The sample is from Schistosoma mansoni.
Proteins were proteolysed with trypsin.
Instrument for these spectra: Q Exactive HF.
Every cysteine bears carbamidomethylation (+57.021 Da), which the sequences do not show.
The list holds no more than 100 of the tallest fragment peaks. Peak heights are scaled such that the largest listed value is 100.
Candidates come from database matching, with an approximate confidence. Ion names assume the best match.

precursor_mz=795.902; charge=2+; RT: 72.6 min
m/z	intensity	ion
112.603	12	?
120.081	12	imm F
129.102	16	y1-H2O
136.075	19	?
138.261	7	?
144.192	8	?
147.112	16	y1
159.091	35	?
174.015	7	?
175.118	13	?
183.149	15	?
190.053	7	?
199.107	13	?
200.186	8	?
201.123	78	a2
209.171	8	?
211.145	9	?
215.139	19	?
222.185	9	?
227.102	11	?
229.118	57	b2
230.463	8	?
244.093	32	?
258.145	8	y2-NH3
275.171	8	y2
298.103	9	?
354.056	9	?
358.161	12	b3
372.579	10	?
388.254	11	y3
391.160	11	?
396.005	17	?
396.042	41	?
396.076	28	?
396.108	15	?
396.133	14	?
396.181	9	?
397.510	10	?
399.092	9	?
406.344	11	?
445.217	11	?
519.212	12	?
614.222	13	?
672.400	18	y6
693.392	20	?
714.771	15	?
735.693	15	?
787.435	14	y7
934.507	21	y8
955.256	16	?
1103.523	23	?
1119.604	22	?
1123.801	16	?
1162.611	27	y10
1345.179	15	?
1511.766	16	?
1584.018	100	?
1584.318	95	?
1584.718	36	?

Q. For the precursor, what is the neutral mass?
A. Evaluating 2 × (m/z − 1.00728) gives 1589.789 Da.

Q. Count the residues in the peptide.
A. 14 amino acid residues.

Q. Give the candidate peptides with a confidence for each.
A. DLEADLFDGQVLQK (confidence 99%)

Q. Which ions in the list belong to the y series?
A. y1, y2, y3, y6, y7, y8 and y10.

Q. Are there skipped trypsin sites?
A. Zero.